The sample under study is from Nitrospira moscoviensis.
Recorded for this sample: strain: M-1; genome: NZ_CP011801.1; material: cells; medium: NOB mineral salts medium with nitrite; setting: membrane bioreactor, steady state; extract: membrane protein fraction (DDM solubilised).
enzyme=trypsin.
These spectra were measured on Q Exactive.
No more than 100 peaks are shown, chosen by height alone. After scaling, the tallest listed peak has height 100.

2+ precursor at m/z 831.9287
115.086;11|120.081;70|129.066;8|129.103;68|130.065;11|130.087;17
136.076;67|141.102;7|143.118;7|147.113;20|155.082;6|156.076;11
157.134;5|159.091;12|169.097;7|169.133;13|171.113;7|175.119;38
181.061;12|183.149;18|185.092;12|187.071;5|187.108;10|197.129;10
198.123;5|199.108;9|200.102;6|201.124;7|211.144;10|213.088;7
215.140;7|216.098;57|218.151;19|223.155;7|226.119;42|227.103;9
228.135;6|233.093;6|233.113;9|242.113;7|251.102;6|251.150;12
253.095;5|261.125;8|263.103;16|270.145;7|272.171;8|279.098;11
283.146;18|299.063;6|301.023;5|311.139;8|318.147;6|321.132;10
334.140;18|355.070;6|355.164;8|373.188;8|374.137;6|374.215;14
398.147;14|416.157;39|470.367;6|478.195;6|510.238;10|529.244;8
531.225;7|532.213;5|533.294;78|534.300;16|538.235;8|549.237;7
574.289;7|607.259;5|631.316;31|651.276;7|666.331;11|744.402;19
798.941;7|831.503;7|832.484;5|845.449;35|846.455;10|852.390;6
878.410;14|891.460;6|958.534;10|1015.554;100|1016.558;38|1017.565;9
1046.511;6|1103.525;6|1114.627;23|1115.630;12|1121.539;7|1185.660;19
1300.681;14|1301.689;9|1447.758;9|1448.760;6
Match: SQFDAVGLTLGAEQAR
P(correct): 99%
Other contenders: nothing close
Mods: none
Calculated monoisotopic mass: 1661.8373 Da
Mass error: +3.3 ppm
Share of listed intensity explained: 38%
Backbone bonds with an ion: 12 of 15
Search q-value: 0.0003
Protein match: Glutamate synthase [NADPH] small chain (gltD, A0A0K2GGQ9)
Measured neutral mass: 1661.843 Da
Annotation: 120.081 imm. F, 175.119 y1, 216.098 b2, 228.135 internal AVG, 334.140 internal FDA, 374.215 y3, 478.195 b4, 531.225 b5-H2O, 549.237 b5, 574.289 y5, 631.316 y6, 744.402 y7, 845.449 y8, 846.455 y8 13C, 958.534 y9, 1015.554 y10, 1016.558 y10 13C, 1017.565 y10 13C2, 1114.627 y11, 1115.630 y11 13C, 1185.660 y12, 1300.681 y13, 1301.689 y13 13C, 1447.758 y14, 1448.760 y14 13C